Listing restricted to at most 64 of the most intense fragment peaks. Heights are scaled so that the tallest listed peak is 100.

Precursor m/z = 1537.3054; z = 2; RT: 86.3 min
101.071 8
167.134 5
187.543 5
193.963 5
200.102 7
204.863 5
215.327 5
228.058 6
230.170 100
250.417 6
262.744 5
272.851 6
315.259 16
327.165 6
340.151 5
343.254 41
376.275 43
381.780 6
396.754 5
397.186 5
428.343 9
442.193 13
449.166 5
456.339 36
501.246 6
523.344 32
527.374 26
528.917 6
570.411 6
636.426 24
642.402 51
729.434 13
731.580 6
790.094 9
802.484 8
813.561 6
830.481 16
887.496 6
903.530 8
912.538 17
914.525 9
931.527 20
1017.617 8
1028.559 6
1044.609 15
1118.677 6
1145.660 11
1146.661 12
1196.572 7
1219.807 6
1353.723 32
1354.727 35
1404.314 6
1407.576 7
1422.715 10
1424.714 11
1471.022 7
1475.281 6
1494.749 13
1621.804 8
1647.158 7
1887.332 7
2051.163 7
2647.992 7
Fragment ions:
376.275,y1+ +K(tmt)
523.344,y2+ +F
636.426,y3+ +L
912.538,y5+ +FE
1353.723,y9+
343.254,b1+ +(tmt)-L
456.339,b2+ +L
527.374,b3+ +A
642.402,b4+ +D
729.434,b5+ +S
830.481,b6+ +T
931.527,b7+ +T
1044.609,b8+ +L
1145.660,b9+ +T
1422.715,b11+ +C(mmts)Q
1621.804,b13+ +AQ
315.259,a1+
428.343,a2+
802.484,a6+
903.530,a7+
200.102,QA internal
327.165,PTQ internal
442.193,PTQD internal
101.071,imm Q
230.170,tag ion
1146.661,b9+ iso1
1354.727,y9+ iso1
Call: (tmt)-LLADSTTLTC(mmts)QAQVPTQDFELFK(tmt), 0.99
Modifications: a TMT 6/10/11-plex tag on the N-terminus, methylthio (MMTS) blocking on C10 and a TMT 6/10/11-plex tag on K23
Calculated mass: 3072.5917 Da
Explained intensity: 72%
Bonds covered: 16 of 22
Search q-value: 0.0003
Protein's organism: Oryctolagus cuniculus
Measured neutral mass: 3072.596 Da

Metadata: The analysed material came from Oryctolagus cuniculus. Cleaved with trypsin. Spectra were recorded on Q Exactive using HCD fragmentation.